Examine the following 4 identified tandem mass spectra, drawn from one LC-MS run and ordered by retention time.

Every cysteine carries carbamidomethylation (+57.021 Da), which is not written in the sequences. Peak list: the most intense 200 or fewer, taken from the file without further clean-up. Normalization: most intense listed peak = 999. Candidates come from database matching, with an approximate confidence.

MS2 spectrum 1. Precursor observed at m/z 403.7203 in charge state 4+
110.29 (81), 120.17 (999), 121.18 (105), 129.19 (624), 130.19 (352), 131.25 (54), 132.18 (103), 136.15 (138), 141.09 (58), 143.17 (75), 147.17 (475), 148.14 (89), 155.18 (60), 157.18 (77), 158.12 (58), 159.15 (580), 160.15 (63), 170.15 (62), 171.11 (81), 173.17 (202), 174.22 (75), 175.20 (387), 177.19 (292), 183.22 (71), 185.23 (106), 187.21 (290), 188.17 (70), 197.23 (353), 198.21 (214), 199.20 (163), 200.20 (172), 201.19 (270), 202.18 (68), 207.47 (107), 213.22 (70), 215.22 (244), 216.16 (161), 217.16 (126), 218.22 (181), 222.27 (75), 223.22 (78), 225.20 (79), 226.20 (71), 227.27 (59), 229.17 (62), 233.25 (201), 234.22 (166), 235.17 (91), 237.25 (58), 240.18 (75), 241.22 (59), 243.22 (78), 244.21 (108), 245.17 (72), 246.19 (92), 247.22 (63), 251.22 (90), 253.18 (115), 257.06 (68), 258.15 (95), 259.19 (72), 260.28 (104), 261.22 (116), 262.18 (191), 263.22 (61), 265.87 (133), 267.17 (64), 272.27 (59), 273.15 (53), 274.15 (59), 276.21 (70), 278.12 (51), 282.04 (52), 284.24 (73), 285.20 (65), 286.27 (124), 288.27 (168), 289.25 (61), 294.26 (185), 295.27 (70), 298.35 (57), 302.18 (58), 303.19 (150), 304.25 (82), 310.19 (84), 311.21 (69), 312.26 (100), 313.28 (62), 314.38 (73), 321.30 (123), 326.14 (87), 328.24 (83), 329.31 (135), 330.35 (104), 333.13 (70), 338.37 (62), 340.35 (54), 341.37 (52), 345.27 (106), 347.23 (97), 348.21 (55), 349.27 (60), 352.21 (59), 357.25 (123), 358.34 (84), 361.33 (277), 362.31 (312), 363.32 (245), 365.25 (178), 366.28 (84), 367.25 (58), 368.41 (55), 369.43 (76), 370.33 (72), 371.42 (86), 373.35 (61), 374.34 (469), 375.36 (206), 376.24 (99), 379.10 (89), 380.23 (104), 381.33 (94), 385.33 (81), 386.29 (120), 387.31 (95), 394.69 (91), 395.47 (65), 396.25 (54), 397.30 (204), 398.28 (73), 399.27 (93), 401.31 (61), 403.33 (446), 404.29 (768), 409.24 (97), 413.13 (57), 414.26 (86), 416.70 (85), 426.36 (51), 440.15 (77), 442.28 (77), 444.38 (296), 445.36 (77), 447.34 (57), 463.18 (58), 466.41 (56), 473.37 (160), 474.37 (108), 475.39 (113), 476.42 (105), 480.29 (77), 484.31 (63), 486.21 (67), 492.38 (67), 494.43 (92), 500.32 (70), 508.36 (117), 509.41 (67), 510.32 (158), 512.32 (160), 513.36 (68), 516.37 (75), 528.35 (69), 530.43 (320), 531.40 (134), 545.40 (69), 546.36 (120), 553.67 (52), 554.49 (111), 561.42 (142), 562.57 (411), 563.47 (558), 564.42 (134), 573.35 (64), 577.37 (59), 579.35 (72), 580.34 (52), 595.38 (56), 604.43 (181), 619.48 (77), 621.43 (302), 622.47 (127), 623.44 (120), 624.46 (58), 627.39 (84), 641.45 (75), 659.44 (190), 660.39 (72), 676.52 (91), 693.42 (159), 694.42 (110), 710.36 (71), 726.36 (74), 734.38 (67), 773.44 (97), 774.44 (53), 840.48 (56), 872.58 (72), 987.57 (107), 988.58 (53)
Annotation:
ion	m/z
y1 +R	175.20
y2 +K	303.19
y3 +A	374.34
y4 +V	473.37
y5 +G	530.43
y6 +E	659.44
y7 +N	773.44
y8 +V	872.58
y9 +D	987.57
y9(2+)	494.43
y12(2+) +NLH	676.52
b2 +LF	261.22
a2	233.25
a3	347.23
b3-H2O or y3-NH3	357.25
immonium H	110.29
immonium F	120.17
y5 M+1	531.40
y6 M+1	660.39
y7 M+1	774.44
y9 M+1	988.58
Peptide candidates:
1) LFNLHDVNEGVAKR, 0.99
Mods: none; Backbone bonds with an ion: 10 of 13; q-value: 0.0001; Neutral mass: 1610.852 Da

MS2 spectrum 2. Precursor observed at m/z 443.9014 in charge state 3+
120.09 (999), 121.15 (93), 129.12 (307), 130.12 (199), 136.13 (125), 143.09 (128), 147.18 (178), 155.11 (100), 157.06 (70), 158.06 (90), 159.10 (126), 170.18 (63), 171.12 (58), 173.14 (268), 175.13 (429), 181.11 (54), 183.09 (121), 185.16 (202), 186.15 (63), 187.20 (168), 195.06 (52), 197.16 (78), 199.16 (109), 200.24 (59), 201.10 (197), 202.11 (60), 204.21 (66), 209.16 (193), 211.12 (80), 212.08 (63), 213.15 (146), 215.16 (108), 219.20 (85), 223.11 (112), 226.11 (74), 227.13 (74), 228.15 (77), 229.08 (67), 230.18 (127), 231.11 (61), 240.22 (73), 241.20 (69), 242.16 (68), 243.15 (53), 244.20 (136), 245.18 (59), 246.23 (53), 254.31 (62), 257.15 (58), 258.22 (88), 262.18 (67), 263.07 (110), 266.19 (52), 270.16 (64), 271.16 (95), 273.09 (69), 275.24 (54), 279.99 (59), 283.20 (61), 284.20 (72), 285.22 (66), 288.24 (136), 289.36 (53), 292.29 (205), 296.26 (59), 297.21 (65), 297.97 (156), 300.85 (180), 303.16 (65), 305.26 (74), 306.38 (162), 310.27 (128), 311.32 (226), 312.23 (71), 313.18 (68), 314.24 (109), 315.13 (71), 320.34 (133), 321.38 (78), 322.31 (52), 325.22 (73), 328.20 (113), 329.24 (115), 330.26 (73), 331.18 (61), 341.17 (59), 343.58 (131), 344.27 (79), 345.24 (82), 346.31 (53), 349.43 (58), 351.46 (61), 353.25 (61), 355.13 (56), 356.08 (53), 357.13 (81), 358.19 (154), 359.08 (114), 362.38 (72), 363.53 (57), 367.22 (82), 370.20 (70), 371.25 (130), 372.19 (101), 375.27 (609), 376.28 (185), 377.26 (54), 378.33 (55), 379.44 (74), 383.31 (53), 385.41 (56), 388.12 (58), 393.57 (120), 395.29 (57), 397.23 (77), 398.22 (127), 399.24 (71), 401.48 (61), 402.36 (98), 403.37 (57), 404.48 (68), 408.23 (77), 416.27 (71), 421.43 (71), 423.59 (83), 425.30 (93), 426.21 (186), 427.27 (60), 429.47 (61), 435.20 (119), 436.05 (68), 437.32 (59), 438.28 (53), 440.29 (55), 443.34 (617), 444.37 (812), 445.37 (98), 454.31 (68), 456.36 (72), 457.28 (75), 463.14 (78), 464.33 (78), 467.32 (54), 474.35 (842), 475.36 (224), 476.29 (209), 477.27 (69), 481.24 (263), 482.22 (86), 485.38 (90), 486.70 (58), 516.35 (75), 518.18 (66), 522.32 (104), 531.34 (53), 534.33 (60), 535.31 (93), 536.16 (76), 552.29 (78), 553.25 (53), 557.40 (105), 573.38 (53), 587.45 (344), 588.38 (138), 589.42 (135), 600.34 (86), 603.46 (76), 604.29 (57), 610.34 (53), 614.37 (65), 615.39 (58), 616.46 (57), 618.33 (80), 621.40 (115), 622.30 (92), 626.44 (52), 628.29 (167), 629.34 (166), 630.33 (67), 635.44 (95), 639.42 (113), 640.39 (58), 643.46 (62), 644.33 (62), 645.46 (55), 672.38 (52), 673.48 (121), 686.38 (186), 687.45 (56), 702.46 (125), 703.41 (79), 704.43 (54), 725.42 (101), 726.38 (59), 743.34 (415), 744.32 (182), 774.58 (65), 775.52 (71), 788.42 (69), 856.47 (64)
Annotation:
ion	m/z
y1 +R	175.13
y2 +L	288.24
y3 +S	375.27
y4 +V	474.35
y5 +I	587.45
y6 +D	702.46
y7(2+) +F	425.30
b2 +AH	209.16
b3 +T	310.27
b4 +G	367.22
b5 +N	481.24
b6 +F	628.29
b7 +D	743.34
b8 +I	856.47
y2-NH3	271.16
immonium F	120.09
y3 M+1	376.28
y4 M+1	475.36
y5 M+1	588.38
b7 M+1	744.32
Peptide candidates:
1) AHTGNFDIVSLR, 0.99
Mods: none; Backbone bonds with an ion: 10 of 11; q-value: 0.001; Neutral mass: 1328.682 Da

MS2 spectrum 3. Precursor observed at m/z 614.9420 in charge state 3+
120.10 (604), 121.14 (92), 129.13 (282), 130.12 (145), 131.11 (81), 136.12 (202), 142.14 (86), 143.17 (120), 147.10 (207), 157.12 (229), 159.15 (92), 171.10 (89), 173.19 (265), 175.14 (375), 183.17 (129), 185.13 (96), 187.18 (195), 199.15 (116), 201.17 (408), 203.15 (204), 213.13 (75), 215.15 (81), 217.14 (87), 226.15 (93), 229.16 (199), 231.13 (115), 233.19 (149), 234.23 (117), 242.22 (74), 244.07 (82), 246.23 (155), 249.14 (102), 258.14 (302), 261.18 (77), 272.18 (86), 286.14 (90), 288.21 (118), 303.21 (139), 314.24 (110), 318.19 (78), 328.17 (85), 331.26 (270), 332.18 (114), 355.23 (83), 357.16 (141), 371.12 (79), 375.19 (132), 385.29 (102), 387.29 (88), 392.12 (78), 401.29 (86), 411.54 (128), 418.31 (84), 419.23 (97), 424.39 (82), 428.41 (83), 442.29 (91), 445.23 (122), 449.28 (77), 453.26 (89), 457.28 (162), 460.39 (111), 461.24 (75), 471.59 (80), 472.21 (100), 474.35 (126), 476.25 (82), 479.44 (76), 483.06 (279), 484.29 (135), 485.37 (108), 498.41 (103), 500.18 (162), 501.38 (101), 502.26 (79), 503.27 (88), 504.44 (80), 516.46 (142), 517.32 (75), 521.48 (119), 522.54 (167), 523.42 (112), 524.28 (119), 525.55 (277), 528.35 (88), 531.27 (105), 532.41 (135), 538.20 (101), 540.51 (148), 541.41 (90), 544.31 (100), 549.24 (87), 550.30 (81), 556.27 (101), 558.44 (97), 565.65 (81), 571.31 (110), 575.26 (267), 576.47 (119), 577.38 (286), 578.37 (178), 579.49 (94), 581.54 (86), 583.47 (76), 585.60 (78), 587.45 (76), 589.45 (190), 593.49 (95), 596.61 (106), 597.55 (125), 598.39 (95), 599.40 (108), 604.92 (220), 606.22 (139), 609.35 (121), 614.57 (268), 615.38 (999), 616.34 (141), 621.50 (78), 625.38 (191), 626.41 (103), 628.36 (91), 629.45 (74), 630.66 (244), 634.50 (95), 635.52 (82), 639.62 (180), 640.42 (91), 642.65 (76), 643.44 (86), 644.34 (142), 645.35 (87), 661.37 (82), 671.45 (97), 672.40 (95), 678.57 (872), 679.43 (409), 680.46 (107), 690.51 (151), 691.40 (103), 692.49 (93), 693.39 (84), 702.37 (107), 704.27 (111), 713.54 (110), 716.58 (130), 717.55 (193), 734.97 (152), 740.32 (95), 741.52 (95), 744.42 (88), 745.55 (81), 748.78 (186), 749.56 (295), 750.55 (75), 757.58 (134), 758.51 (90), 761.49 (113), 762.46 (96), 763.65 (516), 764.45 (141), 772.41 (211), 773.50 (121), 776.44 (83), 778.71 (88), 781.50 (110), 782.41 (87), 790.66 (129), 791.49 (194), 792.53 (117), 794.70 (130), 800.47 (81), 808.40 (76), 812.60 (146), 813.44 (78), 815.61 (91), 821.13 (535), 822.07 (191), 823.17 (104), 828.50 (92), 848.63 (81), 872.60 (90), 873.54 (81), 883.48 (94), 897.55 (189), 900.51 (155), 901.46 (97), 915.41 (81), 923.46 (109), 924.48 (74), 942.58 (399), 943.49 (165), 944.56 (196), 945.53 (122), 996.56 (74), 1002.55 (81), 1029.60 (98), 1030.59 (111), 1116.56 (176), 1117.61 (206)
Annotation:
ion	m/z
y1 +R	175.14
y2 +R	331.26
y4 +ED	575.26
y7(2+) +EFI	483.06
y8(2+) +D	540.51
y9(2+) +E	604.92
y10(2+) +F	678.57
y11(2+) +I	734.97
y12(2+) +G	763.65
y13(2+) +D	821.13
b2 +SD	203.15
b3 +D	318.19
b4 +G	375.19
immonium F	120.10
Peptide candidates:
1) SDDGIFEDEFIEDRR, 0.99
Mods: none; Backbone bonds with an ion: 10 of 14; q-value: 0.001; Neutral mass: 1841.804 Da

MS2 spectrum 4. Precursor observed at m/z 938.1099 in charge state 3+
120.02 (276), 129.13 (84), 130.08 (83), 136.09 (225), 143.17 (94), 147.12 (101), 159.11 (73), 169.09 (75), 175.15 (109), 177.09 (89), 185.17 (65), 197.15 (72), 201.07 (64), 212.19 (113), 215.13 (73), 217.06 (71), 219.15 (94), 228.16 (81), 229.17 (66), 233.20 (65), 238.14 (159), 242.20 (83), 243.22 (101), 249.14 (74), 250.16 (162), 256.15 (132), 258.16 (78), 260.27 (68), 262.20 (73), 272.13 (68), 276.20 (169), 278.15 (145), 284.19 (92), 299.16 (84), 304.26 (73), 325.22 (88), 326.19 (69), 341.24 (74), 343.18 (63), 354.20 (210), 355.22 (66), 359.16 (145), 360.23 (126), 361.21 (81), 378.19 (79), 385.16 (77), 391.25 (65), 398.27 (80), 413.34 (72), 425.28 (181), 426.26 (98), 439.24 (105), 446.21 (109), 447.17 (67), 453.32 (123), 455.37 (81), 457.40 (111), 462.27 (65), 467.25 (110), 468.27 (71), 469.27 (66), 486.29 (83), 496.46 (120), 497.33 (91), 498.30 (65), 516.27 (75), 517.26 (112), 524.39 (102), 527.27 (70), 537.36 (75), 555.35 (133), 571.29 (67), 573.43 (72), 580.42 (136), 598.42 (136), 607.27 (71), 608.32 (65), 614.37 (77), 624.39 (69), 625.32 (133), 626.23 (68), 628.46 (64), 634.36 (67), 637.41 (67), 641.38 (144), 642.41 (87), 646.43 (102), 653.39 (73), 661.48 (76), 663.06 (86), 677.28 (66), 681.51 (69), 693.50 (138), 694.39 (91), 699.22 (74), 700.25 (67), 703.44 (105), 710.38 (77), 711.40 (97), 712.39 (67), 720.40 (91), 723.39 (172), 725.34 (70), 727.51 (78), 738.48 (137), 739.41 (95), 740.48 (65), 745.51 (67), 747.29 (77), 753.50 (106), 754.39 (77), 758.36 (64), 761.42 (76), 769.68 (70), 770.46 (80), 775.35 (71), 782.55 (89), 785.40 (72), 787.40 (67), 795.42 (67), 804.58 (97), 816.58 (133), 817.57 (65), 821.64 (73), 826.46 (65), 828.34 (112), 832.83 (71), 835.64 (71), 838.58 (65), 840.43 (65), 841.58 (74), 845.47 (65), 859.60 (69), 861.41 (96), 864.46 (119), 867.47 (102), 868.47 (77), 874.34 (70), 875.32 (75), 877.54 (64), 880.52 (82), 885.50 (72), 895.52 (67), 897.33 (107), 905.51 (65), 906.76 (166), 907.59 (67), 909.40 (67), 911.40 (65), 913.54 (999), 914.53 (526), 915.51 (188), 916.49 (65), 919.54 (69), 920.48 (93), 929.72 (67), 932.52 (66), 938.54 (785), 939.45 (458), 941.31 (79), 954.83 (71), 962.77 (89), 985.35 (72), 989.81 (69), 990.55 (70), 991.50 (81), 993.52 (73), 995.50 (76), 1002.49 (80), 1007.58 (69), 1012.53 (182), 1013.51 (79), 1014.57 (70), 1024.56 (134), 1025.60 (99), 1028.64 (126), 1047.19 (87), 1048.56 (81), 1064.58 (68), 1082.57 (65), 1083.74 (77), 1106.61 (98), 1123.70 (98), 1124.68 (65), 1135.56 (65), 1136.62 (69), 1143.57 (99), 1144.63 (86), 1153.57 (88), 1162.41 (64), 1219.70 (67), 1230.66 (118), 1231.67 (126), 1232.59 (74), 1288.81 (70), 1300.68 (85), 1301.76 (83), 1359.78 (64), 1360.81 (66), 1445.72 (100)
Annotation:
ion	m/z
y1 +K	147.12
y2 +D	262.20
y3 +P	359.16
y4 +S	446.21
y5 +A	517.26
y6 +E	646.43
y8 +GI	816.58
y9 +P	913.54
y9(2+)	457.40
y10 +V	1012.53
y11 +M	1143.57
y12 +S	1230.66
b2 +NY	278.15
b3 +F	425.28
b5 +AE	625.32
b6 +I	738.48
b7 +E	867.47
b8 +Q	995.50
b9 +S	1082.57
b10 +A	1153.57
b11 +F	1300.68
y1-H2O	129.13
y3-H2O	341.24
y9-H2O	895.52
b5-H2O	607.27
b6-H2O	720.40
b10-H2O	1135.56
a2	250.16
immonium F	120.02
immonium Y	136.09
b5 M+1	626.23
y8 M+1	817.57
y9 M+1	914.53
y10 M+1	1013.51
y11 M+1	1144.63
Peptide candidates:
1) NYFAEIEQSAFNPASMVPGIEASPDK, 0.99
Mods: none; Backbone bonds with an ion: 20 of 25; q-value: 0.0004; Neutral mass: 2811.308 Da

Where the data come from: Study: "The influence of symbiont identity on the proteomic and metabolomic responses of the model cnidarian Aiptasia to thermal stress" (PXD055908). The sample was prepared from Exaiptasia diaphana. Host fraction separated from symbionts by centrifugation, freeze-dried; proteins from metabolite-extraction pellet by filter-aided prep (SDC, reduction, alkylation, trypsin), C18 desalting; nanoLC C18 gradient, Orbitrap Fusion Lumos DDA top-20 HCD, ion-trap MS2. Recorded for this sample: material: host tissue fraction (symbionts removed). Proteolysis was carried out with trypsin. Spectra from Orbitrap Fusion Lumos, fragmentation method HCD. Fragment m/z values are accurate only to about 0.5.